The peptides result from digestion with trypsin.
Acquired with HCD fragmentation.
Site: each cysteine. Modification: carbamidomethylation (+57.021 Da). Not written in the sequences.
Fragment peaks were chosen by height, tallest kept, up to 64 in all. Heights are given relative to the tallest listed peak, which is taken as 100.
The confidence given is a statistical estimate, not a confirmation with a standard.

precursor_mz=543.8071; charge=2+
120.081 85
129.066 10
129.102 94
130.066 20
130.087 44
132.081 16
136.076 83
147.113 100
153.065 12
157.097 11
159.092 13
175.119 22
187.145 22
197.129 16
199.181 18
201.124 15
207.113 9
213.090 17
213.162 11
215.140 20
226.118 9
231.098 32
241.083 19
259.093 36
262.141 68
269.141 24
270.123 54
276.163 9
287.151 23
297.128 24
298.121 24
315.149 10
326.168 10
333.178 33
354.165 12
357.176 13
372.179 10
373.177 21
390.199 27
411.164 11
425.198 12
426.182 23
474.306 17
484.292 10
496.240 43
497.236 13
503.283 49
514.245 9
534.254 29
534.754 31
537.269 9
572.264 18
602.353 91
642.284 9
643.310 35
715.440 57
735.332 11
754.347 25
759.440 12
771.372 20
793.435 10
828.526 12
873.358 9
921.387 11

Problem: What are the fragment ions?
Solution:
  147.11 y1+ +K
  390.20 y3+ +NE
  503.28 y4+ +I
  602.35 y5+ +V
  715.44 y6+ +I
  828.53 y7+ +I
  259.09 b2+ +EE
  372.18 b3+ +I
  129.10 y1-H2O+
  130.09 y1-NH3+
  373.18 y3-NH3+
  241.08 b2-H2O+
  354.17 b3-H2O+
  231.10 a2+
  357.18 internal-INE

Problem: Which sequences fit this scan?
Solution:
1. EEIIVINEK - 99%

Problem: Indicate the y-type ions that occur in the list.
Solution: y1, y3, y4, y5, y6 and y7.